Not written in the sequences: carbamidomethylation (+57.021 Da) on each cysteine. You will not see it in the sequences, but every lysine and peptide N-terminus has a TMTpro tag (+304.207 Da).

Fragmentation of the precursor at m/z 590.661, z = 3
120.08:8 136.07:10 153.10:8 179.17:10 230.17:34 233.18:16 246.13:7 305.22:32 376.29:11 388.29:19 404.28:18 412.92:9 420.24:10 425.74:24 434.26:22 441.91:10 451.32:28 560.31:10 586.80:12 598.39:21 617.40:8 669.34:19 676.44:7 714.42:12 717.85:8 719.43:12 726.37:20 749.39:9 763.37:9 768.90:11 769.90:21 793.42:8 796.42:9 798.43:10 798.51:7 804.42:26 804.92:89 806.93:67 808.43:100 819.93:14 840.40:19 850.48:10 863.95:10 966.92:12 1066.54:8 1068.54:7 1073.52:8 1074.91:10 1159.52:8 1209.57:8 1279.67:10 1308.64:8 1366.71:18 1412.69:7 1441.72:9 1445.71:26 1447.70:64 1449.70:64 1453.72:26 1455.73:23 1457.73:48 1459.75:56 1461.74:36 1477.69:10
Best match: no peptide assigned

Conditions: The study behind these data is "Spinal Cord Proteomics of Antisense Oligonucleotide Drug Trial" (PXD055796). The sample was sourced from Homo sapiens. Sample details: run type: fraction series; material: spinal cord tissue; extract: high-pH reversed-phase peptide fraction; fraction: 05. The sample was digested using trypsin. MS2 spectra: HCD, acquired on Orbitrap Astral.